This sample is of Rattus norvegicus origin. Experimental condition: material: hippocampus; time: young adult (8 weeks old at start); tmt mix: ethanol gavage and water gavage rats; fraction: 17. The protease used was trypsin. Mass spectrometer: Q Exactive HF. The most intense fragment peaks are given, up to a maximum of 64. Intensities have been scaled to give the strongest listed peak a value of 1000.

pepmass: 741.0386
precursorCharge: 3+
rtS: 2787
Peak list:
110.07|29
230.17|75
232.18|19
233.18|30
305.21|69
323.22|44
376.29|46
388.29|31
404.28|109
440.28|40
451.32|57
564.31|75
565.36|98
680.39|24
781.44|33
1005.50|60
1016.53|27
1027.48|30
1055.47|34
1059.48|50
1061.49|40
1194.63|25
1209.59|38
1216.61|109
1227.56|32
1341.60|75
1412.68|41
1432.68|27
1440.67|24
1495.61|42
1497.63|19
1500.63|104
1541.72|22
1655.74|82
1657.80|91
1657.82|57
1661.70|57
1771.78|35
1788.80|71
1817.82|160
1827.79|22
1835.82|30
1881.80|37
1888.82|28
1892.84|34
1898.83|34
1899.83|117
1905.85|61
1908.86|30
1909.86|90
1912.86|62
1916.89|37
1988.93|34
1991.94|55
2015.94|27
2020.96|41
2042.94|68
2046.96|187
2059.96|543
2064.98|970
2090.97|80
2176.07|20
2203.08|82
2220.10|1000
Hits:
  [TMTpro]-VC[Carbamidomethyl]PQTDAENVTDNK[TMTpro] + a sodium ion in place of a proton (+21.982 Da) (site open) (0.90)
Peak labels: y1 at 451.32, y2 at 565.36, y3 at 680.39, y4 at 781.44, y8 at 1216.61, y10 at 1432.68, y12 at 1657.80, y13 at 1817.82, b1 at 404.28, b2 at 564.31, b6 at 1005.50, b8 at 1227.56, b9 at 1341.60, b10 at 1440.67, b11 at 1541.72, a1 at 376.29, a10 at 1412.68, tag ion at 305.21